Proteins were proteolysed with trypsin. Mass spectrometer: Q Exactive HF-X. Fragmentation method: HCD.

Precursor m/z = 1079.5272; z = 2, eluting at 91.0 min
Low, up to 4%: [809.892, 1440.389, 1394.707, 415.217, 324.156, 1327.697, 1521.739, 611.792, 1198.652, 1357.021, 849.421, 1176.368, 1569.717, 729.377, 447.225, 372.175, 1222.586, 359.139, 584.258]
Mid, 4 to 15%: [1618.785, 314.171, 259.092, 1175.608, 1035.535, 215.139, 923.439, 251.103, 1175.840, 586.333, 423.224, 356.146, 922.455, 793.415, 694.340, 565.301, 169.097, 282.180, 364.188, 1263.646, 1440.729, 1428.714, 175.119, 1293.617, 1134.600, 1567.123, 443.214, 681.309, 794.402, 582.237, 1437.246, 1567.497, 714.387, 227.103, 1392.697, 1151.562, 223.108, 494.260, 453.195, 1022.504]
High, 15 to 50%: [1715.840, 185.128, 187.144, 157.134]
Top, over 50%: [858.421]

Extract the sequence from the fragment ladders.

The neutral mass is 2157.040 Da for the 2+ precursor at m/z 1079.5272.

The y series is read from the C-terminus and starts from water plus a proton (19.018):
y? 423.224: +404.206 = unidentified residues
y? 494.260: +71.036 = A
y? 565.301: +71.041 = A
y? 694.340: +129.039 = E
y? 793.415: +99.075 = V
y? 922.455: +129.040 = E
y? 1035.535: +113.080 = L/I
y? 1134.600: +99.065 = V
y? 1263.646: +129.046 = E
y? 1392.697: +129.051 = E
y? 1521.739: +129.042 = E
y? 1618.785: +97.046 = P
y? 1715.840: +97.055 = P
Last y ion to MH+: 442.21 = unidentified residues

b series, N-terminal end first, starting from the mass of a proton (1.007):
b2 185.128: +184.121 = a gap, perhaps A + L/I
b3 314.171: +129.043 = E
b4 443.214: +129.043 = E

Putting the steps together: [184.121]EEPPEEEVLEVEAA[404.206]. This is not a full sequence. Each L may be isoleucine.

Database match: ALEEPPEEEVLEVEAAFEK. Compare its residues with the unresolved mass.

The gap of 184.121 is AL, calculated 184.121.
The gap of 404.206 is FEK, calculated 404.206.
Calculated mass 2157.037 Da; observed 2157.040 Da.

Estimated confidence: firm
Peak assignments: 858.42 (y15^2) | 1715.84 (y15) | 185.13 (b2) | 157.13 (a2) | 1618.79 (y14) | 314.17 (b3) | 259.09 (EE internal) | 1035.54 (y9) | 423.22 (y3) | 356.15 (EEP internal) | 922.46 (y8) | 793.42 (y7) | 694.34 (y6) | 565.30 (y5) | 1263.65 (y11) | 1134.60 (y10) | 443.21 (b4) | 681.31 (PPEEEV internal) | 582.24 (PPEEE internal) | 227.10 (EP internal) | 1392.70 (y12) | 494.26 (y4) | 453.20 (EEPP internal) | 809.89 (y14^2) | 415.22 (a4) | 324.16 (EPP internal) | 1521.74 (y13) | 849.42 (y15-18^2) | 372.18 (LEE internal) | 584.26 (PEEEV internal)